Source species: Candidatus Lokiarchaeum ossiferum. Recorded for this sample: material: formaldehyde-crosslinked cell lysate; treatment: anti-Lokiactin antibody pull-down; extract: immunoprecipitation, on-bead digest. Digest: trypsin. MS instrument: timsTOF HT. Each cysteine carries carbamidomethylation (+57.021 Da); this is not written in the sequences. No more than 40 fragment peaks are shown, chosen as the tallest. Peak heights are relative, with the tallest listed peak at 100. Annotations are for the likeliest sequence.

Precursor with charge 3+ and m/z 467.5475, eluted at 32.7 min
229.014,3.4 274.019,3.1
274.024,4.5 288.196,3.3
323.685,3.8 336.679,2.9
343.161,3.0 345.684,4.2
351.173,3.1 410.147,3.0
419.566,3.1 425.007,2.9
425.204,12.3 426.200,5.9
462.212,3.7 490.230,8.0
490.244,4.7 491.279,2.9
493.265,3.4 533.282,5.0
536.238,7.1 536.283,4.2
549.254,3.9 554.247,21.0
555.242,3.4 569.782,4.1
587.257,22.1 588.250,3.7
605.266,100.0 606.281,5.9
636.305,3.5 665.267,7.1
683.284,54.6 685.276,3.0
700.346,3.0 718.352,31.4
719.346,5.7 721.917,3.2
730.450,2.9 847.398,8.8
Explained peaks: y3 425.204, y4 554.247, y5 683.284, y10(2+) 636.305, b4 490.244, b5 605.266, b6 718.352, b7 847.398, y4-H2O 536.238, y5-H2O 665.267, b5-H2O 587.257, b5-NH3 588.250, b6-H2O 700.346
ID: ERFGDLEEYDK
Probability: 99%
Other possibilities: n/a
PTMs: none; Elemental formula: C61H89N15O23; Intensity explained: 73%; Bonds covered: 6 of 10; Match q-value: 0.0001; Organism: Candidatus Lokiarchaeum; Order not shown by the fragments: R2-G4, Y9-K11